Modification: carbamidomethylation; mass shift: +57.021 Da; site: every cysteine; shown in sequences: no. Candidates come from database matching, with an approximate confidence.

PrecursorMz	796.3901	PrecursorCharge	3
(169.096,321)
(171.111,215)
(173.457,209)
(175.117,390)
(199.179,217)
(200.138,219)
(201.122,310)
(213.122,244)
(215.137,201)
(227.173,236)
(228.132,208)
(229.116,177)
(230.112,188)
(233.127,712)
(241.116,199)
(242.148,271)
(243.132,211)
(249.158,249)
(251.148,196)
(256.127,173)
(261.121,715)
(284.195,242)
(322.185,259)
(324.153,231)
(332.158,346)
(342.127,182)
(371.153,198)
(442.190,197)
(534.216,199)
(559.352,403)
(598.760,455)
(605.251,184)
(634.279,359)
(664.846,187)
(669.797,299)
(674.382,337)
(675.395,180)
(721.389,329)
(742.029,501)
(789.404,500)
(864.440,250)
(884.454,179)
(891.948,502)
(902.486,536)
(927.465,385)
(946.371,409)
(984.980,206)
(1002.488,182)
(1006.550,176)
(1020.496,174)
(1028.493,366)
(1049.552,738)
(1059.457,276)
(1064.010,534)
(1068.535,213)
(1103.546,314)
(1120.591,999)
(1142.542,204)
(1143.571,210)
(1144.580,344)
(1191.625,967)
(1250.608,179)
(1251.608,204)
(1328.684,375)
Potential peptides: {"YPASDAPEDIHAAFLDDALSIR": "moderate, 75%", "PYASDAPEDIHAAFLDDALSIR": "very weak, 20%"}
Two adjacent residues could be the other way round.
Assigned peaks, taking the likeliest candidate:
mz,ion
169.096,internal PA
175.117,y1
201.122,internal LS
229.116,internal DI
233.127,a2
251.148,internal IH
256.127,internal PAS
261.121,b2
322.185,internal IHA
332.158,b3
342.127,internal PED
371.153,internal PASD
442.190,internal PASDA
534.216,b5
559.352,y5
598.760,b11^2
605.251,b6
634.279,b12^2
664.846,y12^2
669.797,b13^2
674.382,y6
721.389,y13^2
742.029,y21^3
789.404,y7
891.948,y16^2
902.486,y8
927.465,y17^2
946.371,b9
984.980,y18^2
1028.493,y19^2
1049.552,y9
1059.457,b10
1064.010,y20^2
1120.591,y10
1191.625,y11
1328.684,y12

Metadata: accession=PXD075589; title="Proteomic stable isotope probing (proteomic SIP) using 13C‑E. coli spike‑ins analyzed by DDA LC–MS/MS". Experimental condition: organism: mouse gut microbiome with Escherichia coli spike-in; material: feces peptides spiked with E. coli peptides; treatment: 13C-labeled E. coli peptide spike-in; dose: 50 atom% 13C. Peptides were generated by digestion with trypsin. Acquired on Orbitrap Fusion with HCD.